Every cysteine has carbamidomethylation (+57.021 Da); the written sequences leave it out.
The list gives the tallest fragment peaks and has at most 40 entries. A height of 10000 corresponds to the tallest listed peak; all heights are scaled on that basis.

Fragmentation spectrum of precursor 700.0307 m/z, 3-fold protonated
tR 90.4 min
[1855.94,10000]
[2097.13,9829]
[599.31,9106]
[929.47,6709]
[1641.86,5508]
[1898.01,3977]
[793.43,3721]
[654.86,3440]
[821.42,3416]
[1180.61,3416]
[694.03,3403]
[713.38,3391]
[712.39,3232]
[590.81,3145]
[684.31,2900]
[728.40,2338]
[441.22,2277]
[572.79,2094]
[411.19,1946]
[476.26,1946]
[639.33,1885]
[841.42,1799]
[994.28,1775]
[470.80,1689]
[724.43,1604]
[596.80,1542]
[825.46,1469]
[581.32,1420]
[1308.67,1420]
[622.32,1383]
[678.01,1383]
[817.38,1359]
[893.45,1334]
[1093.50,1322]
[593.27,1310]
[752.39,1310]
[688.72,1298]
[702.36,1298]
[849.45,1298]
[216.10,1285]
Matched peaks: b9++ (572.79); y9++ (590.81); y4+ (599.31); y10++ (654.86); precursor-H2O+++ (694.03); y5+ (712.39); y11++ (728.40); y9+ (1180.61); y12+ (1641.86); y14+ (1855.94)
Potential peptides:
- EIDVWFKPEEILTWHR	99%
Mods: none | Formula: C100H144N24O26 | Precursor error: +0.9 ppm | Bond coverage: 8 of 15 | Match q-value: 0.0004 | Precursor neutral mass: 2097.070 Da | Residues whose order the peaks leave open: E1-I2, D3-V4, P8-E9, E10-I11, T13-R16

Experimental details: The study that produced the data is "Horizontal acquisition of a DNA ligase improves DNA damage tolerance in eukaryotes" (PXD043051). Sample: Adineta vaga. The sample: material: whole animal soluble protein extract. Cleavage enzyme: trypsin. MS used: timsTOF Pro.